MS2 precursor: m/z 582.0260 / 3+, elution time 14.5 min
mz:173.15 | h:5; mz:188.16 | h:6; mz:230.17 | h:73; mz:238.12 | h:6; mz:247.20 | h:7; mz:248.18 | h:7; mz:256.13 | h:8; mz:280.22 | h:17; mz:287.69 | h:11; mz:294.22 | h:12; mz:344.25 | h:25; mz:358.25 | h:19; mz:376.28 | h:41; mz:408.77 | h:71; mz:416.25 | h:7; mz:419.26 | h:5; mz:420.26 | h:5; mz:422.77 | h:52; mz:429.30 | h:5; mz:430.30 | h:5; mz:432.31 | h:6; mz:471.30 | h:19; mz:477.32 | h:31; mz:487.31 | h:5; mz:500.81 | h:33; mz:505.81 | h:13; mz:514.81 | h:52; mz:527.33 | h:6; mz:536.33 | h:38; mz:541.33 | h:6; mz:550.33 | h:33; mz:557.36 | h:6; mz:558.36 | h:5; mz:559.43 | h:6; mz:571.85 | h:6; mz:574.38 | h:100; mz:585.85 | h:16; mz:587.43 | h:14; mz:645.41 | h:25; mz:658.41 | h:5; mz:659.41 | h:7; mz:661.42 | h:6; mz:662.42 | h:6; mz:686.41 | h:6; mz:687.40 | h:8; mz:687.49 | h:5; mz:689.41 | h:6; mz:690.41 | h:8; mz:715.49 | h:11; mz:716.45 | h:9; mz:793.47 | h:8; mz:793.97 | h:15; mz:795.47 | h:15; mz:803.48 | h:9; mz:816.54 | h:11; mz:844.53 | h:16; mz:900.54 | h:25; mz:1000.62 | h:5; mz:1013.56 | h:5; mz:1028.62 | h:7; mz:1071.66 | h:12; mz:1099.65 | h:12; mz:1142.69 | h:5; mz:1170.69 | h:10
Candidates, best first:
1) [+229.1629]-K[+229.1629]QEPSAAPTK[+229.1629] (prob. 0.99)
Chemical formula: C69[13C]12H137N16[15N]3O22 | Matched intensity: 65% | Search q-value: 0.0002 | Taxon: Rattus norvegicus | Measured neutral mass: 1743.056 Da | Order taken from the database: none
Peak annotations: 230.17 = whole tag; 238.12 = int. PSA-H2O; 256.13 = int. PSA; 287.69 = y3^2; 294.22 = b1^2; 358.25 = b2^2; 376.28 = y1; 422.77 = b3^2; 471.30 = b4^2; 477.32 = y2; 505.81 = b5-H2O^2; 514.81 = b5^2; 541.33 = b6-H2O^2; 550.33 = b6^2; 559.43 = a1; 574.38 = y3; 585.85 = b7^2; 587.43 = b1; 645.41 = y4; 687.49 = a2; 715.49 = b2; 716.45 = y5; 803.48 = y6; 816.54 = a3; 844.53 = b3; 900.54 = y7; 1000.62 = a5; 1028.62 = b5; 1071.66 = a6; 1099.65 = b6; 1142.69 = a7; 1170.69 = b7

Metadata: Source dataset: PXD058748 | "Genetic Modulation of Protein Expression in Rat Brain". Sample from Rattus norvegicus. Experimental condition: material: whole brain. Protein digestion was performed with trypsin. Instrument and fragmentation method: Orbitrap Fusion, HCD.